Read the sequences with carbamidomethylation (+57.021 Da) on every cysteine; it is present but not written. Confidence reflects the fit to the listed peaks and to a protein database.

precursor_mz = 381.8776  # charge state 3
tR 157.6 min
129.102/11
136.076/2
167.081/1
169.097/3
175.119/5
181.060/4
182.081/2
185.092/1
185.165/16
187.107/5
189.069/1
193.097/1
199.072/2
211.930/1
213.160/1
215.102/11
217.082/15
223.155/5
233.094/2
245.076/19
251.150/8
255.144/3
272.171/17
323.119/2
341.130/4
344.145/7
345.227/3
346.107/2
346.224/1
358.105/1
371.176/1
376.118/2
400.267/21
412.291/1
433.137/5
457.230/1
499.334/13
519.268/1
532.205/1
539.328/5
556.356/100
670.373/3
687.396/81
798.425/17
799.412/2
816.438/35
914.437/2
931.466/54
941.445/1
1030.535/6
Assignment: IVDEMGVKPR
Estimated confidence: 99%
Alternatives: none close
PTMs: none
Monoisotopic mass: 1142.6118 Da
Explained intensity: 88%
Bond coverage: 9 of 9
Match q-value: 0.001
Neutral mass: 1142.611 Da
Marked peaks: 175.119 = y1; 185.165 = a2; 187.107 = internal VD-CO; 189.069 = internal MG; 213.160 = b2; 215.102 = internal VD; 217.082 = internal DE-CO; 245.076 = internal DE; 255.144 = y2-NH3; 272.171 = y2; 344.145 = internal VDE; 358.105 = internal DEM-H2O; 376.118 = internal DEM; 400.267 = y3; 433.137 = internal DEMG; 457.230 = b4; 499.334 = y4; 539.328 = y5-NH3; 556.356 = y5; 670.373 = y6-NH3; 687.396 = y6; 798.425 = y7-H2O; 799.412 = y7-NH3; 816.438 = y7; 914.437 = y8-NH3; 931.466 = y8; 1030.535 = y9

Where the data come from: The specimen is from Schaalia odontolytica. The sample: material: cell wall; medium: brain heart infusion (BHI) broth; time: 24 h growth; extract: mutanolysin-released cell wall proteins. The proteins were cleaved with trypsin. Instrument = Orbitrap Fusion.